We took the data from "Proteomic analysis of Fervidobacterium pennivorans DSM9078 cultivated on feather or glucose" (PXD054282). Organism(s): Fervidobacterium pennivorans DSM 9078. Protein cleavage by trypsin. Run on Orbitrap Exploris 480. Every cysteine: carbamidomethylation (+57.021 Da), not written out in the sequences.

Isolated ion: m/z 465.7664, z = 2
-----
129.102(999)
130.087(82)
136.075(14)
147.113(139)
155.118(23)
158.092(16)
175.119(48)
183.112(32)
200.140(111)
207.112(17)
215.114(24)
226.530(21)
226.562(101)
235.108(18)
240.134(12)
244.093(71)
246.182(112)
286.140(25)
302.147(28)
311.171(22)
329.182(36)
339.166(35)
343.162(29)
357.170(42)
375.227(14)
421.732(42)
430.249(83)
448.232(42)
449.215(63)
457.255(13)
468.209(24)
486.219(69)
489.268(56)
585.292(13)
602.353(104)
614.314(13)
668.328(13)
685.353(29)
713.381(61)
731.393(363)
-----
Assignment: AKEINEVK - 0.99
Modifications: none
Formula: C40H71N11O14
Share of listed intensity explained: 81%
From protein: PAS domain S-box (Ferpe_1899, H9UEK5)
Protein positions: 179-186
Organism: Fervidobacterium pennivorans
Stretches of unproven order: none
Fragment matches: y1-H2O = 129.102, y1-NH3 = 130.087, y1 = 147.113, b2-NH3 = 183.112, b2 = 200.140, internal-NE = 244.093, y2 = 246.182, b3-H2O = 311.171, b3 = 329.182, internal-NEV = 343.162, y3 = 375.227, y7-NH3++ = 421.732, y7++ = 430.249, parent-NH3++ = 457.255, internal-EINE = 486.219, y4 = 489.268, y5 = 602.353, b6-NH3 = 668.328, b6 = 685.353, y6-H2O = 713.381, y6 = 731.393